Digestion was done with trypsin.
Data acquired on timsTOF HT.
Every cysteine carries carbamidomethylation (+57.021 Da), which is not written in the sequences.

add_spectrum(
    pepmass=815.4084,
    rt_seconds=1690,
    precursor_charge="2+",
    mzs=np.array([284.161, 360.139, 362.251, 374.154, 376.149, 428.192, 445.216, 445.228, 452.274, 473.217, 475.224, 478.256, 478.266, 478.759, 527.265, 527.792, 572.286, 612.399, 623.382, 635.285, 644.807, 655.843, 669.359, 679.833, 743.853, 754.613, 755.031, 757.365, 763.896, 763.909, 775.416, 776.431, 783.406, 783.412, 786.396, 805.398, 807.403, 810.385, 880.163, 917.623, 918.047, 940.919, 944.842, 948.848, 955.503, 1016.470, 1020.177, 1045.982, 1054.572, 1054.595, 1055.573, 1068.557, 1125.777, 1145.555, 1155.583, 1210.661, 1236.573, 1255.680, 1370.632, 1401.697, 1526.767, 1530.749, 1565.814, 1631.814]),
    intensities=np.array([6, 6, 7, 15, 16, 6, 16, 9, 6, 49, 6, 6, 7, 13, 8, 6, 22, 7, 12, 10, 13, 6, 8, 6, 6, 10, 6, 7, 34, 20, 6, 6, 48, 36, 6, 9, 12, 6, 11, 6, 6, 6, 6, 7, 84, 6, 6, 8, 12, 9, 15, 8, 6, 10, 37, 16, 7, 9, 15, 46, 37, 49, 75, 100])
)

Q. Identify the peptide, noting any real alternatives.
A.
  VEM[Oxidation]VSDDSKYVTIK	99%

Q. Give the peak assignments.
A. 376.149 is b3, 475.224 is b4, 623.382 is y5, 635.285 is b11^2, 757.365 is y13-NH3^2, 783.406 is precursor-CH4SO^2, 1068.557 is y9, 1155.583 is y10, 1370.632 is b12, 1401.697 is y12, 1530.749 is y13

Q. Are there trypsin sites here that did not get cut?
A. The peptide has 1, after K9.

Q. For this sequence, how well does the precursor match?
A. Error in ppm: +3.4 (calculated m/z 815.4056).

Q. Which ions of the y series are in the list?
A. y5, y9, y10, y12 and y13.